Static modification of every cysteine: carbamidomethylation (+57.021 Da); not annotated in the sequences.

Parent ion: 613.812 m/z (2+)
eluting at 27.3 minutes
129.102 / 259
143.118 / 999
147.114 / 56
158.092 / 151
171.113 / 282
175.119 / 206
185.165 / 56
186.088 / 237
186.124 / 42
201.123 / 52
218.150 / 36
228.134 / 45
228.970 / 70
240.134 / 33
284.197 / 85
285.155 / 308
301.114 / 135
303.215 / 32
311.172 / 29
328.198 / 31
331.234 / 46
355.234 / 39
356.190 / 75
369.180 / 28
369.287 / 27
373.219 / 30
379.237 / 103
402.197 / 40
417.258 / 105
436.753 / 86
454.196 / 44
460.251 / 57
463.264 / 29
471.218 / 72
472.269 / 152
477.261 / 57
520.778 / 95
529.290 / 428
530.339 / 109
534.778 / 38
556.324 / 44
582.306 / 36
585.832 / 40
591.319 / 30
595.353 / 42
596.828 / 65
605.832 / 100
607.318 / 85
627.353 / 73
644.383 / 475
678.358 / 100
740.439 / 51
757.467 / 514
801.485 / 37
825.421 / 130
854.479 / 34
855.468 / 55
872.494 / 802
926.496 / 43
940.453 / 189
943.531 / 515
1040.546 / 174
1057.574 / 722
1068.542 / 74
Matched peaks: 175.119 y1 | 373.219 y3 | 460.251 y4 | 607.318 y5 | 678.358 y6 | 825.421 y7 | 940.453 y8 | 1068.542 y9 | 534.778 y9²⁺ | 402.197 b4 | 158.092 y1-NH3 | 356.190 y3-NH3
Likeliest peptide: TGKDFAFSPTR (90%)
Chemical formula: C55H83N15O17
Bond coverage: 8 of 10
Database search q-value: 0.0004
Precursor neutral mass: 1225.609 Da

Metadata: Recorded for this sample: organism: Metallosphaera javensis and Candidatus Micrarchaeota ARM-1; material: whole cells; treatment: co-culture with symbiont ARM-1. The peptides come from proteins digested with trypsin. MS2 spectra: HCD, acquired on Orbitrap Exploris 480.